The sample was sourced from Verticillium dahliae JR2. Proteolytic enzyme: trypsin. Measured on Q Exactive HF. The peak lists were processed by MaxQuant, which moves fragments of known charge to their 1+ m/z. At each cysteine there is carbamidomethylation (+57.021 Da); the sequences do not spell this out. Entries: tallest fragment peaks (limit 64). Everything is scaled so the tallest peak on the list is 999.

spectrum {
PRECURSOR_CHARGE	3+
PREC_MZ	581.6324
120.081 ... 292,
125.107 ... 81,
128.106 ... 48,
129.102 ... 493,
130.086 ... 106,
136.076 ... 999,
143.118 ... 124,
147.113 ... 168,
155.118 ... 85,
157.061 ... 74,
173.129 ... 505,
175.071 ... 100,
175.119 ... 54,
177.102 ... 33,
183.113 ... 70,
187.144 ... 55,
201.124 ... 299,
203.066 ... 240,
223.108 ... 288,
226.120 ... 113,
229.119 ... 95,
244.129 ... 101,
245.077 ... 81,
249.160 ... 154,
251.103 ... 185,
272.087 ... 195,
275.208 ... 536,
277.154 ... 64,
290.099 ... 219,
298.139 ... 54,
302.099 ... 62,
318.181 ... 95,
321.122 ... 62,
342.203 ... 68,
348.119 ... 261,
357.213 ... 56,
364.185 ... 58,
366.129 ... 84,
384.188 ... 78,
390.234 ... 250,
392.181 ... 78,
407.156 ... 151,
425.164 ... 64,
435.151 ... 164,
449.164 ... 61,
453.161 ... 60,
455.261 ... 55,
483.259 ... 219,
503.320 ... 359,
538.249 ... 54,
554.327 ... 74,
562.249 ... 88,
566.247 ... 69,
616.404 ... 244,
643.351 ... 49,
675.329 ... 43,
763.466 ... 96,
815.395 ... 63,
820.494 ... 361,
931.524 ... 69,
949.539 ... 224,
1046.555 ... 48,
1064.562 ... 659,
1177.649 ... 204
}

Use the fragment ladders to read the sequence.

From precursor m/z 581.6324 and charge 3+, the neutral mass comes to 1741.875 Da.

y series (read from the C-terminus; start 19.018, water plus a proton):
y1 147.113: +128.095 = K
y2 275.208: +128.095 = K
y3 390.234: +115.026 = D
y4 503.320: +113.086 = L/I
y5 616.404: +113.084 = L/I
y6 763.466: +147.062 = F
y7 820.494: +57.028 = G
y8 949.539: +129.045 = E
y9 1064.562: +115.023 = D
y10 1177.649: +113.087 = L/I
How far from the last y ion to MH+? 565.23 = an unresolved gap

In the b series, reading runs from the N-terminus and begins at a proton (1.007):
b2 201.124: +200.117 = perhaps L/I + S, or T + V (order unknown)
b? 566.247: +365.123 = an unresolved gap

Together the steps give [200.117 Da][365.123 Da]LDEGFLLDKK, with each open stretch written as its mass. Leu and Ile weigh the same, so both are written L.

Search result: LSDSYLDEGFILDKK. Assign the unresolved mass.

200.117: LS, 200.116 by calculation
365.123: DSY, 365.122 by calculation
The whole peptide comes to 1741.877 Da, against 1741.875 measured.

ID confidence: 99%
Peaks accounted for:
ion	m/z
y1	147.113
y2	275.208
y3	390.234
y4	503.320
y5	616.404
y6	763.466
y7	820.494
y8	949.539
y9	1064.562
y10	1177.649
b2	201.124
b5	566.247
y1-H2O	129.102
y1-NH3	130.086
y8-H2O	931.524
y9-H2O	1046.555
b2-H2O	183.113
b3-H2O	298.139
a2	173.129
a5	538.249
int(SD-CO)	175.071
int(SD)	203.066
int(SY-CO)	223.108
int(LD)	229.119
int(DK)	244.129
int(DE)	245.077
int(YL-CO)	249.160
int(SY)	251.103
int(SDS-H2O)	272.087
int(YL)	277.154
int(SDS)	290.099
int(DEG)	302.099
int(GFI)	318.181
int(ILD)	342.203
int(DSY-H2O)	348.119
int(LDK)	357.213
int(SYL)	364.185
int(DSY)	366.129
int(YLD)	392.181
int(DEGF)	449.164
int(SDSY)	453.161
immonium F	120.081
immonium Y	136.076